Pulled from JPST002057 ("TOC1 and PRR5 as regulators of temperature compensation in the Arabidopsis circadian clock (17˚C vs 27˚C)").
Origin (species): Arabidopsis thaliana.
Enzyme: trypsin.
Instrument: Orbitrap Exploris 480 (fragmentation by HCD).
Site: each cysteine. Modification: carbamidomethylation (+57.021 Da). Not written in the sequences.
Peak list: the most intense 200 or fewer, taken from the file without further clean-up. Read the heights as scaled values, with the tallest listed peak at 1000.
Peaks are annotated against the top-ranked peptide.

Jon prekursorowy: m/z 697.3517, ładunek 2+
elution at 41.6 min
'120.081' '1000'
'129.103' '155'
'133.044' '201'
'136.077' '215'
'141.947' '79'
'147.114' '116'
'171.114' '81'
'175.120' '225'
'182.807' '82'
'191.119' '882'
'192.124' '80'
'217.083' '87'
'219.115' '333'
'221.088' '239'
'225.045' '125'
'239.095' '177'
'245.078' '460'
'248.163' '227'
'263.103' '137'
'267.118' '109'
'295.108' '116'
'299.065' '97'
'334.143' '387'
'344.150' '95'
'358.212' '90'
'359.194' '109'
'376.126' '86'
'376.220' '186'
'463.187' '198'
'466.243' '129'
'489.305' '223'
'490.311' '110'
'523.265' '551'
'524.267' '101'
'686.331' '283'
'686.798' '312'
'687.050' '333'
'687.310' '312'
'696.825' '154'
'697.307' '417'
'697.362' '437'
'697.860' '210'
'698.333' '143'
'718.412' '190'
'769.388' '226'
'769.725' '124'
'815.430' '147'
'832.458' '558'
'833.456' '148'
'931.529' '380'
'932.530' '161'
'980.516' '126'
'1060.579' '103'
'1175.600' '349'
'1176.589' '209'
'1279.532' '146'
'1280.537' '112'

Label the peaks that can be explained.
Imm-F = 120.081 | y1-H2O = 129.103 | y1 = 147.114 | a2 = 191.119 | a2 iso1 = 192.124 | int(DE-CO) = 217.083 | b2 = 219.115 | int(DE) = 245.078 | y2 = 248.163 | int(FD) = 263.103 | b3 = 334.143 | int(DEV) = 344.150 | y3-H2O = 358.212 | y3-NH3 = 359.194 | y3 = 376.220 | b4 = 463.187 | y4 = 489.305 | y4 iso1 = 490.311 | parent^2 = 697.362 | parent^2 iso1 = 697.860 | y6 = 718.412 | y7-NH3 = 815.430 | y7 = 832.458 | y7 iso1 = 833.456 | y8 = 931.529 | y8 iso1 = 932.530 | y9 = 1060.579 | y10 = 1175.600

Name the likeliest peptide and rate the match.
AFDEVNTQLQTK
Match confidence: 99%